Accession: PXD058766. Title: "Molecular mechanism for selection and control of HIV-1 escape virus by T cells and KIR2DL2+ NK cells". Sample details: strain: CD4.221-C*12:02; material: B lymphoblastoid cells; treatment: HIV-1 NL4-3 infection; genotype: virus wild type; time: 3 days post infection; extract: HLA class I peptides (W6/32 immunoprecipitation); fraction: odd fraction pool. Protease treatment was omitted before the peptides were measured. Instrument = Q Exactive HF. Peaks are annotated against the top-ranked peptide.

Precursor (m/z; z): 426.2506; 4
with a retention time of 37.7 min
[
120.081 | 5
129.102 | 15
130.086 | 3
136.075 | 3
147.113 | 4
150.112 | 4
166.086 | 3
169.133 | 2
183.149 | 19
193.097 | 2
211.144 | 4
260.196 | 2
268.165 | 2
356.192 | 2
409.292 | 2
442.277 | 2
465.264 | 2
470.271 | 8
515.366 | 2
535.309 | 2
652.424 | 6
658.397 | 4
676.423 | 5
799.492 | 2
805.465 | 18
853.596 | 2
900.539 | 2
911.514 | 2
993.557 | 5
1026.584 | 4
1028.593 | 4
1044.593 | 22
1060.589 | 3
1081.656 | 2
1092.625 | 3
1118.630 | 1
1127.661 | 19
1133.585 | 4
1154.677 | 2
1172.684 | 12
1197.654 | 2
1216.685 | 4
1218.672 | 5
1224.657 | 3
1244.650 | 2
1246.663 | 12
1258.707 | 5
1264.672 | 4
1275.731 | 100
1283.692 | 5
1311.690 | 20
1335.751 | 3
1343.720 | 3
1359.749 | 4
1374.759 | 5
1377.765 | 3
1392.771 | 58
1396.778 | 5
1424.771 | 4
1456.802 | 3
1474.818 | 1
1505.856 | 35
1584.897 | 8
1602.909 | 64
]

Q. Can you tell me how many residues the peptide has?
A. A total of 15 residues.

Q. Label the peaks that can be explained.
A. 1602.909 -> y14 | 1392.771 -> y12 | 1505.856 -> y13 | 1044.593 -> y9 | 183.149 -> internal PI-CO | 129.102 -> y1-H2O | 1172.684 -> y10 | 1584.897 -> y14-H2O | 652.424 -> y5 | 120.081 -> immonium F | 1374.759 -> y12-H2O | 658.397 -> b6 | 1026.584 -> y9-H2O | 1424.771 -> b13-H2O | 211.144 -> internal PI | 147.113 -> y1 | 1335.751 -> y11 | 136.075 -> immonium Y | 130.086 -> y1-NH3 | 1343.720 -> b12 | 515.366 -> y4 | 1154.677 -> y10-H2O | 268.165 -> internal PIG | 169.133 -> a2 | 799.492 -> y6 | 900.539 -> y7 | 260.196 -> y2

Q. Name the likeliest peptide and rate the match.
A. VPIGYKGSTFHRVIK
Certainty: 99%
Apparently also in the isolation window: RAIEERRVVF, charge 3, m/z 425.58; its peaks: 166.086 -> y1 | 470.271 -> b4 | 676.423 -> y5 | 805.465 -> y6 | 911.514 -> b7 | 1118.630 -> y9